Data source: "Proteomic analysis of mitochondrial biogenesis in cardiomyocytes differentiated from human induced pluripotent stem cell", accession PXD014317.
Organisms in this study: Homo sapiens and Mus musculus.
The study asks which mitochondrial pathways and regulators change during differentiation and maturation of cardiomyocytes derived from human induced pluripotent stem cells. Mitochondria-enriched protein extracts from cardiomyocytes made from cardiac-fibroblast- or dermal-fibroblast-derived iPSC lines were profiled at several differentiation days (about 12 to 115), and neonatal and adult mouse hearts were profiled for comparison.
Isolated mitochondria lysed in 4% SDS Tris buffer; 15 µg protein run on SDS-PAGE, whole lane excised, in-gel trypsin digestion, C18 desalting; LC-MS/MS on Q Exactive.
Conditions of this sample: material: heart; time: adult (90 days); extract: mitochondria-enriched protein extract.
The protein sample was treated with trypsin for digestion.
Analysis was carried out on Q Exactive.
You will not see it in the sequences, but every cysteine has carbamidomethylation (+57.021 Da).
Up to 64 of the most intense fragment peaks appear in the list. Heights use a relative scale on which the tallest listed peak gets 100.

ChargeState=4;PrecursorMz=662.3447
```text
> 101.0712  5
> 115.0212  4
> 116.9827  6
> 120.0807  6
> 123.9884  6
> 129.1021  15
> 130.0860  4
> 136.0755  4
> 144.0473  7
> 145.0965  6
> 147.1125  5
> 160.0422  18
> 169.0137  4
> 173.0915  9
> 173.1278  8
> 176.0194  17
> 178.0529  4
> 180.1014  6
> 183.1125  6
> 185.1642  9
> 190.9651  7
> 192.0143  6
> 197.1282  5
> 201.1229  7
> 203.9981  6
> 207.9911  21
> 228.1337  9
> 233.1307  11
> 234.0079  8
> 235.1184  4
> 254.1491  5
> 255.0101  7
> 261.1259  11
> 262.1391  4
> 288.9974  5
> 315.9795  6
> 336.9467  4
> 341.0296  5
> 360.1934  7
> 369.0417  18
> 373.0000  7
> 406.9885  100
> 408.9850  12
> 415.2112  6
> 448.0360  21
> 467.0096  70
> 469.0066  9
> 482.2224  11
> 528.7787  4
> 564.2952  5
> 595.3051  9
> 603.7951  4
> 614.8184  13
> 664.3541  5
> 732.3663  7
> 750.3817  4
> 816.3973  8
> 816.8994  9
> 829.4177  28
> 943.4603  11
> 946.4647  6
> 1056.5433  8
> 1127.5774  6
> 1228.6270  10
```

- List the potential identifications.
  1. INKLM(+15.99)NESLM(+15.99)LVTALNPHIGYDK [confident, 99%]

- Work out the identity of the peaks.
  829.4177 [y7], 129.1021 [y1-H2O], 614.8184 [y11^2], 943.4603 [y8], 482.2224 [y4], 1228.6270 [y11], 595.3051 [y5], 228.1337 [b2], 1056.5433 [y9], 732.3663 [y6], 360.1934 [M(+15.99)LV internal], 415.2112 [y7^2], 1127.5774 [y10], 946.4647 [b8], 147.1125 [y1], 664.3541 [y12^2], 564.2952 [y10^2], 136.0755 [imm Y], 130.0860 [y1-NH3], 603.7951 [b10^2], 528.7787 [y9^2], 262.1391 [y2]

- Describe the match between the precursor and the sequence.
  Referenced to the computed m/z of 662.3462, the error is -2.3 ppm.

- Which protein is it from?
  Fumarate hydratase, mitochondrial (FH, P07954, Homo sapiens), residues 445 to 467 (shared; other genes: 2).